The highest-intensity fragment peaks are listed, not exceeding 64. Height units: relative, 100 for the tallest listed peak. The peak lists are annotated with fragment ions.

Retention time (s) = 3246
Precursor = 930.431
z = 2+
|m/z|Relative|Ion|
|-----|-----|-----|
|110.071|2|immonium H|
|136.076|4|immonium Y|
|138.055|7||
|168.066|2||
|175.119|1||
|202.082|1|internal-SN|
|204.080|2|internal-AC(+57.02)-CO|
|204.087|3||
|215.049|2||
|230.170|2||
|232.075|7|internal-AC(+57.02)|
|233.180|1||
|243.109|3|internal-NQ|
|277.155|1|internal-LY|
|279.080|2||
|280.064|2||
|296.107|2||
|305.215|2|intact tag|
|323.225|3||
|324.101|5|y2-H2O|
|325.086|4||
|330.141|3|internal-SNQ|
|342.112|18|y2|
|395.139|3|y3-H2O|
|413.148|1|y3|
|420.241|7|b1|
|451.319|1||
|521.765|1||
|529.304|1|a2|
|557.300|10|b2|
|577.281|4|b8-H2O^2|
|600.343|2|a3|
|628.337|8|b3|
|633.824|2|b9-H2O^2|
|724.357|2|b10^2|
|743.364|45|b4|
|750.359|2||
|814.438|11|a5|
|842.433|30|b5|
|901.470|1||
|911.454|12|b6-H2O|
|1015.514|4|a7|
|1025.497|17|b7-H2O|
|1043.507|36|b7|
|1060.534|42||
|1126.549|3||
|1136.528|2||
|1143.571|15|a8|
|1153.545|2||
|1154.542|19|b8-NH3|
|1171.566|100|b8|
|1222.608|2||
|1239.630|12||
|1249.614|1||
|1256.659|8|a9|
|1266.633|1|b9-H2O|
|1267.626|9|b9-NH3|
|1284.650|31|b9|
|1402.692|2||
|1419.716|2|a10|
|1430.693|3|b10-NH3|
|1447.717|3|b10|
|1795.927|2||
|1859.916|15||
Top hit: (+304.21)-DHADVSNQLYAC(+57.02)Y
Confidence: 99%
Modifications: a TMTpro tag on the N-terminus and carbamidomethylation on C12
Chemical formula: C74[13C]7H119N19[15N]2O27S
Explained intensity: 79%
Backbone bonds with an ion: 10 of 12
Protein: V-type proton ATPase subunit B, brain isoform (Atp6v1b2, P62815)
Protein positions: 414-426
Species: Rattus norvegicus
Precursor neutral mass: 1858.847 Da
Order not shown by the fragments: S6-N7, C12-Y13

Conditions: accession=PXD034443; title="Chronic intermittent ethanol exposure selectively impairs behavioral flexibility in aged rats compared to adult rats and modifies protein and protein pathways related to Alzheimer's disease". The sample was prepared from Rattus norvegicus. The sample: material: hippocampus; time: aged (70 weeks old at start); tmt mix: ethanol gavage and water gavage rats; fraction: 13. Protease used: trypsin. Instrument | Q Exactive HF.